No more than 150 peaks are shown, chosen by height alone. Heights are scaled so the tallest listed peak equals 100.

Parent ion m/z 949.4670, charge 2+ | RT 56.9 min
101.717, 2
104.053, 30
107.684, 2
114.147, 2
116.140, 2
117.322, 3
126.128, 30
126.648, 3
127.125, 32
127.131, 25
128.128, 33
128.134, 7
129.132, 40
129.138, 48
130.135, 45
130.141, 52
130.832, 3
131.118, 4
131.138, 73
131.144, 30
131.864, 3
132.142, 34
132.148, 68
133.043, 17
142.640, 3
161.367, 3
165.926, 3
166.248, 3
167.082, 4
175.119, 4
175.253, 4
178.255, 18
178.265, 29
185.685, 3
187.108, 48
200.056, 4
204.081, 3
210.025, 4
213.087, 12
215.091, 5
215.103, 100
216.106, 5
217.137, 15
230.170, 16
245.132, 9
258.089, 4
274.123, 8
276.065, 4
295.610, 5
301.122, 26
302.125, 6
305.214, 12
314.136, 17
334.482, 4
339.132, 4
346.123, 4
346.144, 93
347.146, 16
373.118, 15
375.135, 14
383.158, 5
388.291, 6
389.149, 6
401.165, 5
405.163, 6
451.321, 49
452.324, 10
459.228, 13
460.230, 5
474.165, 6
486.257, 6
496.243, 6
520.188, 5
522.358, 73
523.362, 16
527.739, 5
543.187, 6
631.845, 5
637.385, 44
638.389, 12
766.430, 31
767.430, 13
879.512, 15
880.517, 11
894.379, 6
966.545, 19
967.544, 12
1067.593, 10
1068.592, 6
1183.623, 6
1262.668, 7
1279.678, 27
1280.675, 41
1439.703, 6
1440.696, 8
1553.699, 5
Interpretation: DVMIC(+57.02)PDTSLEDAK(+304.21) - 0.99
PTMs: carbamidomethylation on C5 and a TMTpro tag on K14
Formula: C73[13C]7H133N17[15N]2O29S2
Calculated monoisotopic mass: 1896.9134 Da
Precursor error: +3.2 ppm
Explained intensity: 83%
Bonds covered: 11 of 13
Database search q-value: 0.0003
Source protein: Parkinson disease protein 7 homolog (Park7, Q99LX0)
Measured neutral mass: 1896.919 Da
Annotation:
451.321  y1
522.358  y2
637.385  y3
766.430  y4
879.512  y5
966.545  y6
1067.593  y7
1279.678  y9
1439.703  y10
215.103  b2
346.144  b3
459.228  b4
187.108  a2
213.087  internal-PD
217.137  internal-MI-CO
245.132  internal-MI
258.089  internal-C(+57.02)P
274.123  internal-IC(+57.02)
314.136  internal-PDT
373.118  internal-C(+57.02)PD
401.165  internal-PDTS
405.163  internal-MIC(+57.02)
474.165  internal-C(+57.02)PDT
104.053  M immonium
133.043  C(cam) immonium
305.214  intact tag
126.128  reporter ion
127.125  reporter ion
127.131  reporter ion
128.128  reporter ion
128.134  reporter ion
129.132  reporter ion
129.138  reporter ion
130.135  reporter ion
130.141  reporter ion
131.138  reporter ion
131.144  reporter ion
132.142  reporter ion
132.148  reporter ion
216.106  b2 isotope
347.146  b3 isotope
452.324  y1 isotope
460.230  b4 isotope
523.362  y2 isotope
638.389  y3 isotope
767.430  y4 isotope
880.517  y5 isotope
967.544  y6 isotope
1068.592  y7 isotope
1280.675  y9 isotope
1440.696  y10 isotope

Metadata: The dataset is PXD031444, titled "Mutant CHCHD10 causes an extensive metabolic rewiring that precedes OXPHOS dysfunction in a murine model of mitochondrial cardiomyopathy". The origin of the sample is Mus musculus. The peptides come from proteins digested with trypsin. The peptide ions were fragmented by HCD; the mass spectrometer was Orbitrap Fusion Lumos.